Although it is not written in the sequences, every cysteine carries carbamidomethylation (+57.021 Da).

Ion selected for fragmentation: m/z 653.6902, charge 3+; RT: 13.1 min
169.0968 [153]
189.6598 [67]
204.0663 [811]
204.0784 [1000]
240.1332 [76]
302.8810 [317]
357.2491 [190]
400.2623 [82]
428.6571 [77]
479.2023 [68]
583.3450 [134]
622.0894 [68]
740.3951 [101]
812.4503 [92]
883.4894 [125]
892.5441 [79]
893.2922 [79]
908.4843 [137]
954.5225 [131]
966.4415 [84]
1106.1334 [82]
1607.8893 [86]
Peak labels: 240.1332 [int. PAA], 357.2491 [y3], 583.3450 [y5], 740.3951 [b8], 812.4503 [y8], 883.4894 [y9], 908.4843 [b10], 954.5225 [y10]
Proposed peptide: ETAKPAAAPAPAASAAPEPLK
ID confidence: probable, 90%
Other candidates: nothing close
Calculated monoisotopic mass: 1958.0473 Da; Precursor error: +0.8 ppm; Bond coverage: 7 of 20; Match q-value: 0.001; Species: Mus musculus; Stretches of unproven order: E1-A8, P9-A10, S14-A16, P17-E18, P19-K21

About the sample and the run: The sample was taken from Mus musculus. Co-immunoprecipitation proteomics from mouse hearts to examine interaction partners of BCKDH complex component DBT and of MCCA in wild type versus mitolnc-deficient mice. Specific antibody pull-downs are compared with IgG control pull-downs, with three biological replicates per group, each analysed as several runs. Sample conditions: treatment: IgG control pull-down. Protein cleavage by trypsin. Peptides were fragmented with HCD and the spectra were recorded on Q Exactive.